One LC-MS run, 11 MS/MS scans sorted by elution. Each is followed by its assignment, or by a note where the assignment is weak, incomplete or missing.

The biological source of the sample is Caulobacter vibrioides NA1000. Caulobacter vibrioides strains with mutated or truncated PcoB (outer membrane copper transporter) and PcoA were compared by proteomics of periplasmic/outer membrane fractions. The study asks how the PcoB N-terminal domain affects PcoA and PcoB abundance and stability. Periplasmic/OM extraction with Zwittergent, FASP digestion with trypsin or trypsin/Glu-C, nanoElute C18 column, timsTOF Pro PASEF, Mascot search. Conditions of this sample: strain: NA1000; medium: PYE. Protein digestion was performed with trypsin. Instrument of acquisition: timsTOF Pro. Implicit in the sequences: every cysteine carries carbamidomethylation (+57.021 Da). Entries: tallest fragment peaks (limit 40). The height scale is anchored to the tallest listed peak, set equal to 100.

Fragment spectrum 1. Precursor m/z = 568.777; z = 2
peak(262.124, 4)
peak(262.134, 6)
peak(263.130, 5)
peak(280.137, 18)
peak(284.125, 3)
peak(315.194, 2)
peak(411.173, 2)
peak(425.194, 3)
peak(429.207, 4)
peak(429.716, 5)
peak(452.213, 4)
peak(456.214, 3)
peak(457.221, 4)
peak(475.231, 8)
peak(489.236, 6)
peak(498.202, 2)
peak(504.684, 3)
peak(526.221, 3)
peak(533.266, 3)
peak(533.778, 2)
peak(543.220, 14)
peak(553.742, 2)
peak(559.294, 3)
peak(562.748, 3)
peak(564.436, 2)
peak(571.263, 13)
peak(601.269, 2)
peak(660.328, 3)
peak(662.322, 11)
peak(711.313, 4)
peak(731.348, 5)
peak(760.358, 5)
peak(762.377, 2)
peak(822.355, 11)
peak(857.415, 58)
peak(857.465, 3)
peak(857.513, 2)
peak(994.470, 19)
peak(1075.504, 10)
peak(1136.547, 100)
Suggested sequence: AAHPGEVCPAK, 0.99
Formula: C48H77N15O15S
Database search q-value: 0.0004
Measured neutral mass: 1135.539 Da
Cleavage: one end was not made by the enzyme
What each peak is:
1136.547: parent
857.415: y8
994.470: y9
280.137: b3
543.220: int PGEVC
822.355: b8
662.322: b7
475.231: y4
489.236: y9-NH3++
262.134: b3-H2O
760.358: y7
429.207: y8++
457.221: y4-H2O
533.266: y10++

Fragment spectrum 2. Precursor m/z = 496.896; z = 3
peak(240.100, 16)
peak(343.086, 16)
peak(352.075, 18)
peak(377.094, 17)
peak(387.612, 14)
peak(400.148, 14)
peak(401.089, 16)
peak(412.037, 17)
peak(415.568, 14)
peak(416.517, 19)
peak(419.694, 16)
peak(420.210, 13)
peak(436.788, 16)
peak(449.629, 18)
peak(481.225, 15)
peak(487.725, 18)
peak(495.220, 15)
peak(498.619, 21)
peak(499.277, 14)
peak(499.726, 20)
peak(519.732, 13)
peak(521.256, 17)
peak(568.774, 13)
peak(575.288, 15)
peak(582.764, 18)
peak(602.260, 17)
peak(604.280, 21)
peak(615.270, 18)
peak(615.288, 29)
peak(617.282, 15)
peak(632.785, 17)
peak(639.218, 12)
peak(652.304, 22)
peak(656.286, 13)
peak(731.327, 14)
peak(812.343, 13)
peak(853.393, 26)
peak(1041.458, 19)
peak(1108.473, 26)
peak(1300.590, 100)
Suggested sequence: STATSSTTSQHHIM, 0.50
Measured neutral mass: 1487.666 Da
What each peak is:
1300.590: y12
615.288: y11++
853.393: y7
1041.458: y9

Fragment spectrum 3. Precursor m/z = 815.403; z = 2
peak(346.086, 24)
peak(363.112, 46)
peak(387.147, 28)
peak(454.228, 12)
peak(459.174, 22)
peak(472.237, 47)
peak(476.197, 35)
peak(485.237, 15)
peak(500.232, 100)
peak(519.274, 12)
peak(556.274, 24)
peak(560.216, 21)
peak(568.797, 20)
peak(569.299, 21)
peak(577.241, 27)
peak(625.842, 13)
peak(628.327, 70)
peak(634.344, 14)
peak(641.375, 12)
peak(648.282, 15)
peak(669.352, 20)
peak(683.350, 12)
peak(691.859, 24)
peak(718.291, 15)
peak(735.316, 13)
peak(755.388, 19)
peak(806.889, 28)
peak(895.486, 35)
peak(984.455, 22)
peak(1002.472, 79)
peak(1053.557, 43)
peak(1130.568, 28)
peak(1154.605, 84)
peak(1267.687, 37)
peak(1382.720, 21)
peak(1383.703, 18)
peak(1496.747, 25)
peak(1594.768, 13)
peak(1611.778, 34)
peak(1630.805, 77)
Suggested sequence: AAEDLKPGLSATIDND, 0.99
Formula: C68H112N18O28
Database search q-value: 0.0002
Measured neutral mass: 1628.791 Da
Cleavage: one end was not made by the enzyme
What each peak is:
500.232: b5
1154.605: b12
1002.472: y10
628.327: b6
472.237: a5
363.112: y3
1053.557: b11
1267.687: b13
895.486: b9
476.197: y4
1130.568: y11
806.889: parent-NH3++
387.147: b4
577.241: y5
1496.747: b15
691.859: b14++
346.086: y3-NH3
459.174: y4-NH3
984.455: y10-H2O
560.216: y5-NH3
569.299: b12-NH3++
1382.720: b14
568.797: b12-H2O++
648.282: y6
718.291: y7-NH3
634.344: b13++
625.842: b13-NH3++
735.316: y7
683.350: b14-NH3++

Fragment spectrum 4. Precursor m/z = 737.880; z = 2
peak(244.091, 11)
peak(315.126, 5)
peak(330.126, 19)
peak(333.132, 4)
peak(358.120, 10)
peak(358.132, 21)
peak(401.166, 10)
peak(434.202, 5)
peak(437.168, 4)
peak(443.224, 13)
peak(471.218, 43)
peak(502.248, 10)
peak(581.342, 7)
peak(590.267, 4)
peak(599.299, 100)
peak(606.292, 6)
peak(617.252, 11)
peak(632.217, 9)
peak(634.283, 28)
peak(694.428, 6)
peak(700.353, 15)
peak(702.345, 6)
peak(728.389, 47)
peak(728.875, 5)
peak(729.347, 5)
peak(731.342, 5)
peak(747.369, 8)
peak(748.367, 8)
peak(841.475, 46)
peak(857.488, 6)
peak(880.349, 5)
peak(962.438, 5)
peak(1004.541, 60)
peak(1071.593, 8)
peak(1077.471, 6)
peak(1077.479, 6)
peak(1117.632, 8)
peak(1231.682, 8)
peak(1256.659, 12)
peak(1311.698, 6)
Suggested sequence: DQNLYIKPVAGGAE, 0.99
Formula: C65H103N17O22
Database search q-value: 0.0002
Measured neutral mass: 1473.745 Da
Cleavage: one end was not made by the enzyme
What each peak is:
1004.541: y10
728.389: y8
841.475: y9
471.218: b4
634.283: b5
358.132: b3
443.224: a4
1256.659: b12
244.091: b2
617.252: b5-NH3
1231.682: y12
1117.632: y11
747.369: b6
1071.593: b9
728.875: parent-H2O++
315.126: y4-H2O
729.347: b6-H2O

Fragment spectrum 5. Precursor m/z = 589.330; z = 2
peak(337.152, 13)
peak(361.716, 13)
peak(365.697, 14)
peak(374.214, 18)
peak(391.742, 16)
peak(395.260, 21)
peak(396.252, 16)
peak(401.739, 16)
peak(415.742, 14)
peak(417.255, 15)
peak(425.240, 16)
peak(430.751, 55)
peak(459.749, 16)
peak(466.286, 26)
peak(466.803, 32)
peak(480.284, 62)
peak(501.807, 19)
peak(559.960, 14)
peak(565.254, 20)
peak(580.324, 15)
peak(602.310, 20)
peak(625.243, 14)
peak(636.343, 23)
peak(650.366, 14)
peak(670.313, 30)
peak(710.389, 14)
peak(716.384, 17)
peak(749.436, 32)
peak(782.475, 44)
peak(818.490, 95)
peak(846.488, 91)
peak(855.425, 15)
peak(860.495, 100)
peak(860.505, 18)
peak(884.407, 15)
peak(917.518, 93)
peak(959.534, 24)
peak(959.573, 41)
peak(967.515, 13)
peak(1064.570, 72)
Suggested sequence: LPLAIHTNVAE, 0.99
Formula: C53H88N14O16
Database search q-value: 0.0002
Measured neutral mass: 1176.645 Da
Cleavage: one end was not made by the enzyme
What each peak is:
860.495: b8
1064.570: y10
480.284: b9++
430.751: b8++
959.573: b9
670.313: y6
395.260: b4
580.324: parent-H2O++
967.515: y9

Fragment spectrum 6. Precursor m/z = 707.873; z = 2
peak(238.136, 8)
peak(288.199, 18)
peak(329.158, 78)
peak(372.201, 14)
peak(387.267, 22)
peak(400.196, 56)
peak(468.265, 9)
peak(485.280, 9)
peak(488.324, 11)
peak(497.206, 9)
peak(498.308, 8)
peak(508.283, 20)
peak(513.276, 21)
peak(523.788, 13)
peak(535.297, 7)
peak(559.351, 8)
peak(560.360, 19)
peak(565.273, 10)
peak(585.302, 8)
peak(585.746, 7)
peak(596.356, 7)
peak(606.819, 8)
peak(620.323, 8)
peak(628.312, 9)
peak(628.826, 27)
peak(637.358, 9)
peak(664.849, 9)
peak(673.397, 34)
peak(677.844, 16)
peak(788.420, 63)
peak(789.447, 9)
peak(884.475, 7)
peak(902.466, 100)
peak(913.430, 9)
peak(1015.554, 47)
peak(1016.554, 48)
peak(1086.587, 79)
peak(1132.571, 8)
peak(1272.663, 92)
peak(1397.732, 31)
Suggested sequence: AAWALNDNATVLR, 0.99
Formula: C62H99N19O19
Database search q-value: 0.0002
Measured neutral mass: 1413.731 Da
Cleavage: one end was not made by the enzyme
What each peak is:
902.466: y8
1272.663: y11
1086.587: y10
329.158: b3
788.420: y7
400.196: b4
1016.554: y9 isotope
1015.554: y9
673.397: y6
387.267: y3
513.276: b5
508.283: y9++
288.199: y2
372.201: a4
488.324: y4
628.312: y11-NH3++
559.351: y5

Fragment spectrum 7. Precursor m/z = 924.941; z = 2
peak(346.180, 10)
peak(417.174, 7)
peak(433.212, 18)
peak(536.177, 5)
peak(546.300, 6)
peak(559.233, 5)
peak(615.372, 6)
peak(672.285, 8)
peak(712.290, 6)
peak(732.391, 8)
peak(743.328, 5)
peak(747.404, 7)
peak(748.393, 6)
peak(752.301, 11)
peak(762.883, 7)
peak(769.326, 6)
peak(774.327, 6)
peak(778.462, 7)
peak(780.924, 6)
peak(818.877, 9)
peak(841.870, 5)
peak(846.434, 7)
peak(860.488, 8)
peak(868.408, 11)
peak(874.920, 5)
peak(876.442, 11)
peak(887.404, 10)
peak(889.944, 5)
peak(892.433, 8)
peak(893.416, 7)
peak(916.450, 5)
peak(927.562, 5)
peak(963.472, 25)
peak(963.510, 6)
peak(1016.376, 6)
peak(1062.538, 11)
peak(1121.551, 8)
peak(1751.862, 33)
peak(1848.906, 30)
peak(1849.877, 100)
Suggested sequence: TINDN[Deamidated]DLVACSVLSGNR, 0.60; else TIN[Deamidated]DNDLVACSVLSGNR, 0.35
Positional isomers that this scan does not fully resolve.
Measured neutral mass: 1847.867 Da
What each peak is (top candidate):
963.472: y9
433.212: y4
1062.538: y10
868.408: b8-H2O
346.180: y3
732.391: y7
892.433: y8
546.300: y5
769.326: b7-H2O
559.233: b5

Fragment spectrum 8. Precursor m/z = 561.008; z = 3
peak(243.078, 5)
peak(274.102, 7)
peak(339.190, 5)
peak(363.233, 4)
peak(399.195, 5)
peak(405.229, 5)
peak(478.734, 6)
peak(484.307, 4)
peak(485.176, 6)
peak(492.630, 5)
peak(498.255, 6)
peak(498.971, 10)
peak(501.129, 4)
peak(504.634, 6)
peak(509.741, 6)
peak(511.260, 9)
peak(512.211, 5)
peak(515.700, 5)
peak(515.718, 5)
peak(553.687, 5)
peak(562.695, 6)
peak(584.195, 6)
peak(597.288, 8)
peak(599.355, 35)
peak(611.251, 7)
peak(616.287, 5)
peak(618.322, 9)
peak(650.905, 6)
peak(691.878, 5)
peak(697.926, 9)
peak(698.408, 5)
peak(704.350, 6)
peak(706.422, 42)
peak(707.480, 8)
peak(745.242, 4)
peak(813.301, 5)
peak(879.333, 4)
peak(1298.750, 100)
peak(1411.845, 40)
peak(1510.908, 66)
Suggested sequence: AVVLTNSLIGVRPVSR, 0.45
Measured neutral mass: 1680.002 Da
What each peak is:
1298.750: y12
1510.908: y14
706.422: y13++
1411.845: y13
599.355: y11++
484.307: b5

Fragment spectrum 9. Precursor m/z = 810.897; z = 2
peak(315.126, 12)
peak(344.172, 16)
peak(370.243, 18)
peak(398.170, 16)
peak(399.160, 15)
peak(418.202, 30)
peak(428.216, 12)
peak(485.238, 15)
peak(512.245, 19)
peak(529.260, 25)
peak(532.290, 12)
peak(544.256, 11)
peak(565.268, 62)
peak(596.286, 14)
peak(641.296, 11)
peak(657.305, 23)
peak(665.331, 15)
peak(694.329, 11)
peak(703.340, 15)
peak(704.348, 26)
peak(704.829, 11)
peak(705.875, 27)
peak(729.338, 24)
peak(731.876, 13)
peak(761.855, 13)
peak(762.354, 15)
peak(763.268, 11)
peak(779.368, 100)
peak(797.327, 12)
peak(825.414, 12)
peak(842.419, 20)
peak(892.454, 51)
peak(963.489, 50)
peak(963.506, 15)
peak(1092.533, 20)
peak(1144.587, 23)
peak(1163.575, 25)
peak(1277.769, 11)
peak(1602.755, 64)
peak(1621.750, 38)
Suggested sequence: TLQ[Deamidated]NAEAIDVFGEGR, 0.65; else TLQN[Deamidated]AEAIDVFGEGR, 0.20
Positional isomers that this scan does not fully resolve.
Measured neutral mass: 1619.779 Da
What each peak is (top candidate):
779.368: y7
565.268: y5
892.454: y8
963.489: y9
418.202: y4
1163.575: y11
529.260: b5
729.338: b7
842.419: b8
1092.533: y10
512.245: b5-NH3
762.354: y7-NH3
825.414: b8-NH3
428.216: int LQ[Deamidated]NA

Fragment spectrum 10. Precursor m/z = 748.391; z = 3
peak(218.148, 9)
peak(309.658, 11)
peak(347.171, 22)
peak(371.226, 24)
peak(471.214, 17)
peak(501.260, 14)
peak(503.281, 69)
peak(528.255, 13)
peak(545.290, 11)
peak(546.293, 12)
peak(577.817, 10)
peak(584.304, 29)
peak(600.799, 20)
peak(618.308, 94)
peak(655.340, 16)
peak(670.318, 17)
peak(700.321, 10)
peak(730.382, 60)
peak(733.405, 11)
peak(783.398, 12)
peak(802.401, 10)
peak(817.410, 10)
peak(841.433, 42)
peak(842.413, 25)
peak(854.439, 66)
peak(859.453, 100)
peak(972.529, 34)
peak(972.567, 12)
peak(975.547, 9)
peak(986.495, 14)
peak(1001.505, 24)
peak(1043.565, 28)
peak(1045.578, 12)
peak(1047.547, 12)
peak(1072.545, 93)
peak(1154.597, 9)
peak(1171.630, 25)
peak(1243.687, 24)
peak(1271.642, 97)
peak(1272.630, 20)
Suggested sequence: IGDLGGAAQAFAQALQIDPTSAK, 0.99
Formula: C98H159N27O33
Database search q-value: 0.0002
Measured neutral mass: 2242.151 Da
Cleavage: one end was not made by the enzyme
What each peak is:
859.453: y8
1271.642: b14
618.308: y6
1072.545: b12
503.281: y5
854.439: b10
841.433: y8-H2O
972.529: y9
584.304: b7
1043.565: y10
1171.630: y11
842.413: y8-NH3
1001.505: b11
347.171: int QAF
655.340: b8
783.398: b9
309.658: y6++
218.148: y2
1154.597: y11-NH3

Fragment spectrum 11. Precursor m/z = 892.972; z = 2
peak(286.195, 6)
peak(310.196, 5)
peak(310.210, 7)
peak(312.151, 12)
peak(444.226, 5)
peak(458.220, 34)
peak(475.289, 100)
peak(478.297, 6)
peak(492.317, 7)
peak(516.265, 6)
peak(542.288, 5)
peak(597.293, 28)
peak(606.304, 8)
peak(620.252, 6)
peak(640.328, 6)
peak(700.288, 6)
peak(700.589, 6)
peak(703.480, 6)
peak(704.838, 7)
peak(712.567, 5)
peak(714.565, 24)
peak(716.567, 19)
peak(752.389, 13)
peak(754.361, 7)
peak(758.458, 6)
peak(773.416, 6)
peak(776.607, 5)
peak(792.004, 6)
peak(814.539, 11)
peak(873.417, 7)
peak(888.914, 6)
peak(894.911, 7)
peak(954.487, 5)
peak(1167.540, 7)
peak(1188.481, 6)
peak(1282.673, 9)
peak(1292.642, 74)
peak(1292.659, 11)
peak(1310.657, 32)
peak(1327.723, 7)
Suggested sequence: TLDGAPVDGGQVTVPLVF, 0.60
Measured neutral mass: 1783.929 Da
What each peak is:
475.289: y4
1292.642: b14-H2O
458.220: b5
1310.657: b14
312.151: b3-H2O
1327.723: y13
310.210: int VPL